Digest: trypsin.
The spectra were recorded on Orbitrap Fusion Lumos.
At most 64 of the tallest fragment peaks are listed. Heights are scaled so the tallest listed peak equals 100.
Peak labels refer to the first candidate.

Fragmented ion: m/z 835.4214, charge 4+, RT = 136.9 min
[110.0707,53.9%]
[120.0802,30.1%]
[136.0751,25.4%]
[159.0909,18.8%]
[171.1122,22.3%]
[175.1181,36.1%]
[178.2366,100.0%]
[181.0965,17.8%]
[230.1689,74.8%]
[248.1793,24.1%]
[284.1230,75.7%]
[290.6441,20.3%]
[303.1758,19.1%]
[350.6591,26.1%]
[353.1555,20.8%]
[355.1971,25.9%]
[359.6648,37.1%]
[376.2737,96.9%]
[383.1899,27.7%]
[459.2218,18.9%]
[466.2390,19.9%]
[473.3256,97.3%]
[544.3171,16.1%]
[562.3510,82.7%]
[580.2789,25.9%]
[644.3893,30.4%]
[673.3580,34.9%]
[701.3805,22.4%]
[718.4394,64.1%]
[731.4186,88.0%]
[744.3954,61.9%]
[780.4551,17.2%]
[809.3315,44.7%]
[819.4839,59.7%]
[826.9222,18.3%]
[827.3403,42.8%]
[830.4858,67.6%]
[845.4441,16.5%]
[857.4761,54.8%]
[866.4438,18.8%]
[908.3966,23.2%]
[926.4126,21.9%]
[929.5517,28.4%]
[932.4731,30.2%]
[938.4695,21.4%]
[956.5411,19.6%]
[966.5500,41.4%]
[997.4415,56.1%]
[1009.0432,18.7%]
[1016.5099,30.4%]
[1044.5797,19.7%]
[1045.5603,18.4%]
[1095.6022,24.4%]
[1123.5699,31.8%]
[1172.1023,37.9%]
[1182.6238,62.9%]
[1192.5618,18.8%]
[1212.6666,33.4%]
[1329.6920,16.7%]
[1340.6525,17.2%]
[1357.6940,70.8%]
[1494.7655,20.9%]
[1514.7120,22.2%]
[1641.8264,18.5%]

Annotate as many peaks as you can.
{"175.1181": "y1", "303.1758": "y2", "544.3171": "y4", "673.3580": "y5", "744.3954": "y6", "857.4761": "y7", "956.5411": "y8", "1357.6940": "y12", "1494.7655": "y13", "1641.8264": "y14", "353.1555": "b3", "466.2390": "b4", "580.2789": "b5", "290.6441": "b5++", "827.3403": "b7", "926.4126": "b8", "997.4415": "b9", "809.3315": "b7-H2O", "908.3966": "b8-H2O", "355.1971": "int(SVAP)", "701.3805": "int(PTLFLE)", "110.0707": "imm H", "120.0802": "imm F"}

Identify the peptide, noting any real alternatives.
HSQLNC[Carbamidomethyl]SVAPTLFLEFHGSEQVLAEQLQR (confident, 99%)

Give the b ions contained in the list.
b3, b4, b5, b7, b8 and b9.